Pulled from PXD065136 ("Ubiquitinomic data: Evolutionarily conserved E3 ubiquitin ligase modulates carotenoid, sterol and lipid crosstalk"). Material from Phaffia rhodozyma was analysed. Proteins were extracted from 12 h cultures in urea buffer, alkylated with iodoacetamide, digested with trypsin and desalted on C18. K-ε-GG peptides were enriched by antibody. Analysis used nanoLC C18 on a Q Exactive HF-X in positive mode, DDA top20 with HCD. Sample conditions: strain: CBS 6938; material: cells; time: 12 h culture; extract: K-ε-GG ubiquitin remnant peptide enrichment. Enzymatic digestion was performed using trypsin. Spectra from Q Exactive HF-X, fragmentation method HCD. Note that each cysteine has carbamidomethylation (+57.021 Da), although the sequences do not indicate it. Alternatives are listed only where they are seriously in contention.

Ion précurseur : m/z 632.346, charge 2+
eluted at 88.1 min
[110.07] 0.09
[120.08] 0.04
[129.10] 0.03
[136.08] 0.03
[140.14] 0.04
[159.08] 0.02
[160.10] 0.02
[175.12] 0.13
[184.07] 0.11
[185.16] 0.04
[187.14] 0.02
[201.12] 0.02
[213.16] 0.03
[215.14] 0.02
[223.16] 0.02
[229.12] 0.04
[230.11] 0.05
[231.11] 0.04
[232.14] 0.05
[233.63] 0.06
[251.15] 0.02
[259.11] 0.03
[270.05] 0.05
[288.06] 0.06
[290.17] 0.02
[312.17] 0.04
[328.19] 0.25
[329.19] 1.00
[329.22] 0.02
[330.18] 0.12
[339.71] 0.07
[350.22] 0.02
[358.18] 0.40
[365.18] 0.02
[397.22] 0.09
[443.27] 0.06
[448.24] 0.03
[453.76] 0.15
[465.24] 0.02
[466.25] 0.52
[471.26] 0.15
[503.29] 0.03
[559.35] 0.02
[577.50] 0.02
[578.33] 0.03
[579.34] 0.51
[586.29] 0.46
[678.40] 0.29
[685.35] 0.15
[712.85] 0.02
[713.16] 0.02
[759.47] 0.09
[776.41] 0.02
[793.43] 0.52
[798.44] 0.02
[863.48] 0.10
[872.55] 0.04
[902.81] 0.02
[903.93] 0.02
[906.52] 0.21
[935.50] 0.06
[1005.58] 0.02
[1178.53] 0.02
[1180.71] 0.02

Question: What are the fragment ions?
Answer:
175.12 → y1
232.14 → y2
329.19 → y3
466.25 → y4
579.34 → y5
290.17 → y5++
678.40 → y6
339.71 → y6++
793.43 → y7
397.22 → y7++
906.52 → y8
453.76 → y8++
1005.58 → y9
503.29 → y9++
259.11 → b2
358.18 → b3
471.26 → b4
586.29 → b5
685.35 → b6
798.44 → b7
935.50 → b8
312.17 → y3-NH3
448.24 → y4-H2O
776.41 → y7-NH3
231.11 → a2
330.18 → a3
443.27 → a4
185.16 → int(VL-CO)
201.12 → int(LD-CO)
213.16 → int(VL)
223.16 → int(LH-CO)
229.12 → int(LD)
251.15 → int(LH)
328.19 → int(VLD)
350.22 → int(VLH)
465.24 → int(DVLH)
110.07 → imm. H
120.08 → imm. F

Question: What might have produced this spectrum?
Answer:
1. [Gln->pyro-Glu]-QFVLDVLHPGR, 99%

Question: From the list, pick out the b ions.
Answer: b2, b3, b4, b5, b6, b7 and b8.

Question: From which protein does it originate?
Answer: 40S ribosomal protein S24 (A0A0F7SHV2), residues 31 to 41.

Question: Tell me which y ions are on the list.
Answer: y1, y2, y3, y4, y5, y6, y7, y8 and y9.